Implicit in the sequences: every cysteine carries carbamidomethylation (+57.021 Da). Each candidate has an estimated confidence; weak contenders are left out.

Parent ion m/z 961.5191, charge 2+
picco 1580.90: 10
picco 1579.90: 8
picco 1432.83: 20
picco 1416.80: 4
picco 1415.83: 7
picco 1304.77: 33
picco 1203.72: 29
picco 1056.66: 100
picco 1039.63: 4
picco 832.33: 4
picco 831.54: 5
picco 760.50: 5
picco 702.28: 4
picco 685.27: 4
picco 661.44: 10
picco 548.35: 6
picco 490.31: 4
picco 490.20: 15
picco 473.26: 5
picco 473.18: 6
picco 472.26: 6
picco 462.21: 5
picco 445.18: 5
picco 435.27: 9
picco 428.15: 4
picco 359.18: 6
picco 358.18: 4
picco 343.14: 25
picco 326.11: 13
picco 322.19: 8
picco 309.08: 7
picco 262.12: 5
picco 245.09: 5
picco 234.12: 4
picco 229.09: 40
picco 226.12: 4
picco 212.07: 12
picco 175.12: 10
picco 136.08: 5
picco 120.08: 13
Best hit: NNNFQTFPQAVLLLFR
Assignment confidence: almost certain, 99%
Chemical formula: C90H136N24O23 | Calculated monoisotopic mass: 1921.0210 Da | Precursor mass error: +1.4 ppm | Matched intensity: 84% | Bond coverage: 12 of 15 | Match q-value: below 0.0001 | Measured neutral mass: 1921.024 Da | Residues the ladder does not order: P8-Q9, A10-V11
Marked peaks: 120.08 -> Imm-F, 175.12 -> y(1), 212.07 -> b(2)-NH3, 226.12 -> int PQ, 229.09 -> b(2), 234.12 -> int NF-CO, 262.12 -> int NF, 322.19 -> y(2), 326.11 -> b(3)-NH3, 343.14 -> b(3), 435.27 -> y(3), 462.21 -> a(4), 473.18 -> b(4)-NH3, 490.20 -> b(4), 548.35 -> y(4), 661.44 -> y(5), 702.28 -> b(6)-NH3, 831.54 -> y(7), 1039.63 -> y(9)-NH3, 1056.66 -> y(9), 1203.72 -> y(10), 1304.77 -> y(11), 1432.83 -> y(12), 1579.90 -> y(13), 1580.90 -> y(13) isotope

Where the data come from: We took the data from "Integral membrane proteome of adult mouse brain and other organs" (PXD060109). The biological source of the sample is Mus musculus. Sample details: genotype: wild type; material: skeletal muscle; extract: integral membrane fraction (carbonate-extracted); time: adult. The digest was prepared with trypsin.